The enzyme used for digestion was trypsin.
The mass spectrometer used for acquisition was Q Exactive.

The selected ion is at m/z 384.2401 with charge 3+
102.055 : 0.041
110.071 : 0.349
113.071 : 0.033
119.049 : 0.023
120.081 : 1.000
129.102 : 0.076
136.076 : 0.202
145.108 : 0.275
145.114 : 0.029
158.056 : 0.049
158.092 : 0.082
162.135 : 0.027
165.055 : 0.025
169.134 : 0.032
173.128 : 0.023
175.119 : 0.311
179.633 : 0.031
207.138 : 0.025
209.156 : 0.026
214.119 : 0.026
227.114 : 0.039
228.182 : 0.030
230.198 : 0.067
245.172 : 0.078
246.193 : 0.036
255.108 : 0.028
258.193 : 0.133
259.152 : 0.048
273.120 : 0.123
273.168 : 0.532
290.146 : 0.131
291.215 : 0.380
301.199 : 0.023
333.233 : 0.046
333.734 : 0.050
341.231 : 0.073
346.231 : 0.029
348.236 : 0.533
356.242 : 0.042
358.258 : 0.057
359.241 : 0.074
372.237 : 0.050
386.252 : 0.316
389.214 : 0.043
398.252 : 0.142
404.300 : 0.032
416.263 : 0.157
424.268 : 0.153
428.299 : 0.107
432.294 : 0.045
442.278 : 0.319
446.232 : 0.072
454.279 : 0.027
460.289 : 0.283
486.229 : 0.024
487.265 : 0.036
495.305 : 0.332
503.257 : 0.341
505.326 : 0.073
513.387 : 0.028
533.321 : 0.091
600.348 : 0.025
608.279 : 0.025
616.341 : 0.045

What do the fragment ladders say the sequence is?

Converting the precursor at m/z 384.2401 (3+) to neutral mass gives 1149.698 Da.

The y ladder begins at 19.018 (water plus a proton) and is read from the C-terminus:
y1 291.215: +272.197 = K(+144.10)
y2 348.236: +57.021 = G
y3 495.305: +147.069 = F
Step from the last y ion to MH+: 655.40 = a gap, not read here

The b series goes from the N-terminus, and its starting value is a proton (1.007):
b1 258.193: +257.186 = L/I with the terminal +144.10
b2 359.241: +101.048 = T
b3 460.289: +101.048 = T

Joining the ladders at b 460.289 and y 495.305: 196.12 = perhaps P + V (order unknown)

Sequence with mass gaps: (itraq4)-LTT(196.12 Da)FGK(itraq4). L stands for leucine or isoleucine, which have the same mass.

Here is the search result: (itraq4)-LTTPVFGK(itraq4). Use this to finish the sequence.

The gap of 196.12 is PV, calculated 196.121.
Whole peptide: calculated 1149.700 Da, measured 1149.698.

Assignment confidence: 99%
Interpreted peaks: [(291.215, "y1"), (348.236, "y2"), (495.305, "y3"), (258.193, "b1"), (359.241, "b2"), (460.289, "b3"), (341.231, "b2-H2O"), (442.278, "b3-H2O"), (230.198, "a1"), (432.294, "a3"), (120.081, "imm F"), (145.108, "whole tag")]